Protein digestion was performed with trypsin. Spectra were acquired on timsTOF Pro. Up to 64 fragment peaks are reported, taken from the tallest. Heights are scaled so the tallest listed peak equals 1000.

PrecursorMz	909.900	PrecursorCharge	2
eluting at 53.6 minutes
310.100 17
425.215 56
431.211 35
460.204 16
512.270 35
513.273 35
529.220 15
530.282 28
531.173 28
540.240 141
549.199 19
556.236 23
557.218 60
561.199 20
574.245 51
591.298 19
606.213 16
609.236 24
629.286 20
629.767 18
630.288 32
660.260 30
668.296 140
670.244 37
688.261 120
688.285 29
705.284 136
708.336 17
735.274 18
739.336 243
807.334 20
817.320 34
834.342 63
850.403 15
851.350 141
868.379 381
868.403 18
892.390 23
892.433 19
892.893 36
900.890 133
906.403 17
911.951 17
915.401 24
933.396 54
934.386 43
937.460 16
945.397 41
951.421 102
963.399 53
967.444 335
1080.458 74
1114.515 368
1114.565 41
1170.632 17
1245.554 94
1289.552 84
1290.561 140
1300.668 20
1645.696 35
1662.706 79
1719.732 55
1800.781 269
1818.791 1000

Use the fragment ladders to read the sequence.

Precursor neutral mass is 1817.785 Da (m/z 909.900, charge state 2+).

y series, read from the C-terminus, beginning at water plus a proton (19.018):
y 425.215: +406.197 = an open gap
y 540.240: +115.025 = D
y 668.296: +128.056 = Q
y 739.336: +71.040 = A
y 868.379: +129.043 = E
y 967.444: +99.065 = V
y 1114.515: +147.071 = F
y 1245.554: +131.039 = M
y 1662.706: +417.152 = an open gap
y 1719.732: +57.026 = G
The last y ion falls 99.06 short of MH+, which corresponds to V

b ions in order from the N-terminus, measured from a proton (1.007):
b 460.204: +459.197 = an open gap
b 574.245: +114.041 = N
b 705.284: +131.039 = M
b 951.421: +246.137 = a gap that may be F + V (this step gives no order)
b 1080.458: +129.037 = E

From b 460.204, y 1662.706 and the neutral mass: 303.11 = an open gap

So far the sequence reads VG[303.11 Da]NMFVEAQD[406.197 Da], with masses in place of the unread parts.

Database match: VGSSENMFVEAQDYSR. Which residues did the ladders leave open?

SSE weighs 303.107, for the gap of 303.11.
YSR weighs 406.196, for the gap of 406.197.
Total: 1817.789 Da calculated, 1817.785 Da from the precursor.

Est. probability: 0.99
Peaks accounted for:
- 425.215: y3 +YSR
- 540.240: y4 +D
- 668.296: y5 +Q
- 739.336: y6 +A
- 868.379: y7 +E
- 967.444: y8 +V
- 1114.515: y9 +F
- 1245.554: y10 +M
- 1662.706: y14
- 1719.732: y15 +G
- 460.204: b5
- 574.245: b6 +N
- 705.284: b7 +M
- 951.421: b9 +FV
- 1080.458: b10 +E
- 851.350: y7-NH3
- 1645.696: y14-NH3
- 556.236: b6-H2O
- 557.218: b6-NH3
- 688.261: b7-NH3
- 834.342: b8-H2O
- 934.386: b9-NH3
- 900.890: prec-H2O^2
- 1818.791: prec